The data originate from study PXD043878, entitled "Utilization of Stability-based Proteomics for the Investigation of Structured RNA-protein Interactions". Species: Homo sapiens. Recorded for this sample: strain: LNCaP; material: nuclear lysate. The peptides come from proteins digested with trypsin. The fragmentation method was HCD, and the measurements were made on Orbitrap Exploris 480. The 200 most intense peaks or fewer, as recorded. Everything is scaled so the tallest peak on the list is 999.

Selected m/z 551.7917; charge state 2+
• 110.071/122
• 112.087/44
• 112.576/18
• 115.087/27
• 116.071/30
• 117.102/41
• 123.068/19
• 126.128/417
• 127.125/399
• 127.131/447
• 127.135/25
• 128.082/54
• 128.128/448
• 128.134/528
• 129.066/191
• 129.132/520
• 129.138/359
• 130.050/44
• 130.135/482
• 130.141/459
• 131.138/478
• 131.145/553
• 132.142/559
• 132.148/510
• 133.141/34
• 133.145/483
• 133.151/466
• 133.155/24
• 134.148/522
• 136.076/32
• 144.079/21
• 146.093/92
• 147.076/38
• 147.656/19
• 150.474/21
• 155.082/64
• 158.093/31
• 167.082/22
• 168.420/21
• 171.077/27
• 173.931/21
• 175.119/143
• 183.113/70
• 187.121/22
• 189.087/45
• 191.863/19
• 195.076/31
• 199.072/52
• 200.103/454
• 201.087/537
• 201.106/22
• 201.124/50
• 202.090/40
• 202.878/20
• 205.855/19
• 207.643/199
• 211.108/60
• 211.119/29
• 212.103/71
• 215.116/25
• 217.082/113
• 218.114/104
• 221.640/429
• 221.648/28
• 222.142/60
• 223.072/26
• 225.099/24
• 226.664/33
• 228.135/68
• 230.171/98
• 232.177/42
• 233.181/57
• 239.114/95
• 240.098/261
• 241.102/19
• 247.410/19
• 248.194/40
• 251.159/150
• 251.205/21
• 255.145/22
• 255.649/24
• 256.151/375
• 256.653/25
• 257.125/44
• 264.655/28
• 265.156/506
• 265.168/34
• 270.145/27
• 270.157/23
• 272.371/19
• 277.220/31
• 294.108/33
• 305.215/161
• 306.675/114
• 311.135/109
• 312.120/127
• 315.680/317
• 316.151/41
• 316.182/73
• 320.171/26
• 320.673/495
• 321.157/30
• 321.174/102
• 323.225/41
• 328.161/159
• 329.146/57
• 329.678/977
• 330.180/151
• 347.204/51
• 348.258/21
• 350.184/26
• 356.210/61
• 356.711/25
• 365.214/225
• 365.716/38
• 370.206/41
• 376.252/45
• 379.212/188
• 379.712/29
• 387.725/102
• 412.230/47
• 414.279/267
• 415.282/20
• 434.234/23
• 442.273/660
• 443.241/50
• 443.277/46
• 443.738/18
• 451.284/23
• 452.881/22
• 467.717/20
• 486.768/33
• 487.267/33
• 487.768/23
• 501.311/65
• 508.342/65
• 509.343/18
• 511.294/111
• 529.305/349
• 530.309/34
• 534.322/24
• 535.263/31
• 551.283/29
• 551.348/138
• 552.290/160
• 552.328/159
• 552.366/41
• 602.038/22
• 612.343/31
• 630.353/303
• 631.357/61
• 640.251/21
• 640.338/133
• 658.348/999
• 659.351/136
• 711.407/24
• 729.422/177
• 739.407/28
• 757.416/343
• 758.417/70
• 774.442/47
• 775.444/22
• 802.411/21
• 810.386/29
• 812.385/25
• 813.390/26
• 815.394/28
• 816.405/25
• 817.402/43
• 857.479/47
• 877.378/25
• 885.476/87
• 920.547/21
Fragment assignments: 110.071 is imm H, 126.128 is tag reporter, 127.125 is tag reporter, 127.131 is tag reporter, 127.135 is tag reporter, 128.128 is tag reporter, 128.134 is tag reporter, 129.132 is tag reporter, 129.138 is tag reporter, 130.135 is tag reporter, 130.141 is tag reporter, 131.138 is tag reporter, 131.145 is tag reporter, 132.142 is tag reporter, 132.148 is tag reporter, 133.141 is tag reporter, 133.145 is tag reporter, 133.151 is tag reporter, 133.155 is tag reporter, 134.148 is tag reporter, 200.103 is y2-H2O, 201.087 is y2-NH3, 201.106 is y2-H2O M+1, 202.090 is y2-NH3 M+1, 218.114 is y2, 305.215 is whole tag, 316.151 is SEV internal, 328.161 is y3-H2O, 329.146 is y3-NH3, 370.206 is b4-H2O 2+, 379.212 is b4 2+, 379.712 is b4 2+ M+1, 414.279 is a1, 415.282 is a1 M+1, 434.234 is b5-H2O 2+, 442.273 is b1, 443.241 is b5 2+, 443.277 is b1 M+1, 501.311 is a2, 511.294 is b2-H2O, 529.305 is b2, 530.309 is b2 M+1, 630.353 is a3, 631.357 is a3 M+1, 640.338 is b3-H2O, 658.348 is b3, 659.351 is b3 M+1, 729.422 is a4, 739.407 is b4-H2O, 757.416 is b4, 758.417 is b4 M+1, 857.479 is a5, 885.476 is b5
Likeliest peptide: (+304.21)-HSEVQQA 0.90
Modifications: a TMTpro tag on the N-terminus
Precursor error: -4.6 ppm
Matched intensity: 60%
Bonds covered: 5 of 6
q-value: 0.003